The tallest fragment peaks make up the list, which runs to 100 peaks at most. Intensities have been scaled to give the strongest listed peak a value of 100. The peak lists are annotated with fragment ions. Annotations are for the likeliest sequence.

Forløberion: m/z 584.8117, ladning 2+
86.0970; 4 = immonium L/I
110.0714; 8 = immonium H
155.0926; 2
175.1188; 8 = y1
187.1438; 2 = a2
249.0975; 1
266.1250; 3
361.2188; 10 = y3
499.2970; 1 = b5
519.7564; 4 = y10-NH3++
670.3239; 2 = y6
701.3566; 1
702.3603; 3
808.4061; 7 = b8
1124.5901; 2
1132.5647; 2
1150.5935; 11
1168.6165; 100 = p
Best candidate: ITAGRHGDSVR - 75% / other - 25%
Measured neutral mass: 1167.609 Da

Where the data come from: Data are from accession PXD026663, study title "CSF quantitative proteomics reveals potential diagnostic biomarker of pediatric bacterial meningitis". The sample was sourced from Homo sapiens. Experimental condition: material: cerebrospinal fluid. Enzyme used for proteolysis: trypsin. Tandem mass spectra were obtained on Q Exactive. The software merged each recognised isotope cluster into one peak at charge 1.